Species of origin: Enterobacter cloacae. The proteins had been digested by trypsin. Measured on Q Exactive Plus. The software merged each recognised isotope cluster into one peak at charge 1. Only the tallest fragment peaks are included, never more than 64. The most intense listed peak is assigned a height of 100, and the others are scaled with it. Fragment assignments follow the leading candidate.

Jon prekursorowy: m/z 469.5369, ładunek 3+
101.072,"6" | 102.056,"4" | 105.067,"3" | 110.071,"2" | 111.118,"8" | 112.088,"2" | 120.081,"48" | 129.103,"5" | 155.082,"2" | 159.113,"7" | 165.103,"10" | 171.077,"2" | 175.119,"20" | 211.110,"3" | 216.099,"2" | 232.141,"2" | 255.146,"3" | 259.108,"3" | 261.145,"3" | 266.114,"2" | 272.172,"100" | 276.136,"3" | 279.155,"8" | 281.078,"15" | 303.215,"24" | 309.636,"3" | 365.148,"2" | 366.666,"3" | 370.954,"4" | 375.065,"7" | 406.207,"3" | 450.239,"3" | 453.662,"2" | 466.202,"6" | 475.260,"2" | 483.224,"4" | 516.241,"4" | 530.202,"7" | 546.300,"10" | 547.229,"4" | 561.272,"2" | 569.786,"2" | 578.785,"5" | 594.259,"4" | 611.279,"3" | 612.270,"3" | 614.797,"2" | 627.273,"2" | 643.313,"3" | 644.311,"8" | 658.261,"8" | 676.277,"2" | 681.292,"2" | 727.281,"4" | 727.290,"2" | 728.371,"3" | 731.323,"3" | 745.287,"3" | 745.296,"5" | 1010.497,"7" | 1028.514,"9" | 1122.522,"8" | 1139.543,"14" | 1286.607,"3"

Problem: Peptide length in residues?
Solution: It has 11 residues.

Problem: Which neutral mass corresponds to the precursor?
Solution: Mass (neutral) 1405.589 Da, computed as (m/z − 1.00728) × 3.

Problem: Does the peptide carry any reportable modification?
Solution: Yes. To be listed: oxidation on M2.

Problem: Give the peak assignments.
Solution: 101.07 Q immonium; 102.06 a1; 112.09 R-NH3 immonium; 175.12 y1; 255.15 y2-NH3; 272.17 y2; 516.24 y4; 530.20 b4-H2O; 547.23 internal-M[Oxidation]RDQ; 627.27 y5-NH3; 644.31 y5; 658.26 b5-H2O; 676.28 b5; 731.32 y6; 745.30 b6-H2O

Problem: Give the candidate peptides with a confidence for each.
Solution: EM[Oxidation]RDQSQEDPR (firm, 99%)

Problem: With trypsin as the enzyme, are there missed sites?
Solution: Missed after R3; count 1.

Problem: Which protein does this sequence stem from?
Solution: Succinate--CoA ligase [ADP-forming] subunit beta (sucC, A0A144D5Q5), residues 231 to 241.

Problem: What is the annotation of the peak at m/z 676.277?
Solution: m/z 676.277: b5, the first 5 residues (EMRDQ), charge 1+.